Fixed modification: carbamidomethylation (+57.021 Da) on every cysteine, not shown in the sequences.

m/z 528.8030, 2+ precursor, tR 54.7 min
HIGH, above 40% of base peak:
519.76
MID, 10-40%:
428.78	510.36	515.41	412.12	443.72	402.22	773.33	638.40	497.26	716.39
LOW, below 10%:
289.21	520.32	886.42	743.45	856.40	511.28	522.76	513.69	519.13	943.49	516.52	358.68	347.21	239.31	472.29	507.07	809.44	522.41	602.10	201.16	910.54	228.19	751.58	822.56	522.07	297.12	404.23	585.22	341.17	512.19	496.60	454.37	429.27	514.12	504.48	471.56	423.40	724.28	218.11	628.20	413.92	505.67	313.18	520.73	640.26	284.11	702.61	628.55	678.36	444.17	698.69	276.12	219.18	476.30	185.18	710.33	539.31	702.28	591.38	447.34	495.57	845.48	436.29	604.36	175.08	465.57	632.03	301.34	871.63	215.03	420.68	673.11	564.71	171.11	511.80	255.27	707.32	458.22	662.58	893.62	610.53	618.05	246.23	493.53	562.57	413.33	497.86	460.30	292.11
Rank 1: QGQDLILAAK [0.99]
Mods: none | Elemental formula: C46H81N13O15 | Precursor mass error: -5.7 ppm | Share of listed intensity explained: 38% | Bonds covered: 6 of 9 | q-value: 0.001 | Observed mass: 1055.591 Da | Order not fixed by the main ion series: Q1-Q3, A9-K10
Ion assignments: y2 +AK 218.11; y3 +A 289.21; y4 +L 402.22; y5 +I 515.41; y7 +DL 743.45; b4 429.27; y2-NH3 201.16; b3-NH3 297.12; b4-NH3 412.12; b6-NH3 638.40; prec-H2O^2+ 519.76; y5 M+1 516.52

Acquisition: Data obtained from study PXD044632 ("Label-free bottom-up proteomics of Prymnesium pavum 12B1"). The sample analysed here came from Prymnesium parvum. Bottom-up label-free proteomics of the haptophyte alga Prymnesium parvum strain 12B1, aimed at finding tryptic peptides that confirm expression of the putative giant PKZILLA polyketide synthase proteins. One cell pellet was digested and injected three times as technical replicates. Sample details: strain: 12B1; material: lyophilized cell pellet; extract: tryptic peptides (urea/SDS lysate). Proteins were cut into peptides with trypsin. Note that the data were acquired on Orbitrap Fusion with CID fragmentation. Fragment tolerance: 0.5 m/z.